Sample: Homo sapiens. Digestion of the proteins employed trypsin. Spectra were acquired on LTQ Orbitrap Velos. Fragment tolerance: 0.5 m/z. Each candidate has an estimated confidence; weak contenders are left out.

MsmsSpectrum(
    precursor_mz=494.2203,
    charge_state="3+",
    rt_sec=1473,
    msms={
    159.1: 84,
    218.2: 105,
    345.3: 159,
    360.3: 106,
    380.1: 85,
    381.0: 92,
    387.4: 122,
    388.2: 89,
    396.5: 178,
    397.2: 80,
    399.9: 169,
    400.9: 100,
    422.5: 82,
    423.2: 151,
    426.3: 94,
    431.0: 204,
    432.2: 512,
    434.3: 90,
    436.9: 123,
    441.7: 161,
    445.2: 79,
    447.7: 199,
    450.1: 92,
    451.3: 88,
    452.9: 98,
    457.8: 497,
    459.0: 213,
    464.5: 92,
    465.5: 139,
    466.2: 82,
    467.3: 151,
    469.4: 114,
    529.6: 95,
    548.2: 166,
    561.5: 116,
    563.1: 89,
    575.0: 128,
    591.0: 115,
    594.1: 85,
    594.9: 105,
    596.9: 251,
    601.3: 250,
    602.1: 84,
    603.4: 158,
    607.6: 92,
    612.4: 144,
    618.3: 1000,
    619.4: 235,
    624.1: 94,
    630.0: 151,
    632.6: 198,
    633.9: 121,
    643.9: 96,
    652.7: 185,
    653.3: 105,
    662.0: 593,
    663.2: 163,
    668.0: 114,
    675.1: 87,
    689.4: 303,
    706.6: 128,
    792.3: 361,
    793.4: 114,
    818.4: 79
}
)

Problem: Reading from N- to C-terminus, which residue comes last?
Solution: Lysine [K].

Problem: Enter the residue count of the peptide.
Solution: The peptide is 14 residues long.

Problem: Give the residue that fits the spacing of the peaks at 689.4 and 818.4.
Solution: The residue matching the gap of 129.0 is glutamate (E), residue mass 129.0.

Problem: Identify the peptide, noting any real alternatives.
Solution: SAVEEM[Oxidation]EAEEAAAK
ID confidence: confident

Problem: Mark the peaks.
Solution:
159.1,b2
218.2,y2
345.3,y7^2
360.3,y4
396.5,b7^2
432.2,b8^2
561.5,b10^2
596.9,b11^2
612.4,y11^2
618.3,y6
619.4,y6 13C
662.0,y12^2
668.0,b13^2
689.4,y7
792.3,b7
793.4,b7 13C
818.4,y8

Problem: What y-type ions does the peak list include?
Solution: y2, y4, y6, y7, y8, y11 and y12.

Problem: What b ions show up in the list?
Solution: b2, b7, b8, b10, b11 and b13.